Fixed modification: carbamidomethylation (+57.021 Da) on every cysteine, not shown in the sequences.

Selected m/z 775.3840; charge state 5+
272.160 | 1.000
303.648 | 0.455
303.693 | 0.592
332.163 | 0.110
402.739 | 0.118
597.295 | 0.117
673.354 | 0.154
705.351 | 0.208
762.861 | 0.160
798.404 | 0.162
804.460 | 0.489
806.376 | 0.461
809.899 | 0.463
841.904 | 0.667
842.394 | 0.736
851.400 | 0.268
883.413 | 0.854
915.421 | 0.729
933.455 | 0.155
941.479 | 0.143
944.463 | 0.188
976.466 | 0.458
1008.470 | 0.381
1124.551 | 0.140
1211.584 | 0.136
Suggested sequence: TVALSGLDTLSHALESYVSVM(ox)ASDFTRPWSM(ox)EAIR
Assignment confidence: 0.60
Alternative assignments: other (confidence 0.40)
Ion assignments: 272.160 = b3, 673.354 = y11-CH4SO++, 705.351 = y11++, 762.861 = y12++, 798.404 = b16++, 806.376 = y13++, 809.899 = y14-CH4SO++, 841.904 = y14++, 883.413 = y15-CH4SO++, 915.421 = y15++, 941.479 = y8-CH4SO, 976.466 = y17-CH4SO++, 1008.470 = y17++

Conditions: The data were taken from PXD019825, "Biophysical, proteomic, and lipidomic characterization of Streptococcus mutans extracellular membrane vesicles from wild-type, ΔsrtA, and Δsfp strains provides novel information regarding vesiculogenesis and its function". In terms of species, the sample is from Streptococcus mutans serotype C. The sample was digested using trypsin. Measurements were performed with Q Exactive HF as the instrument.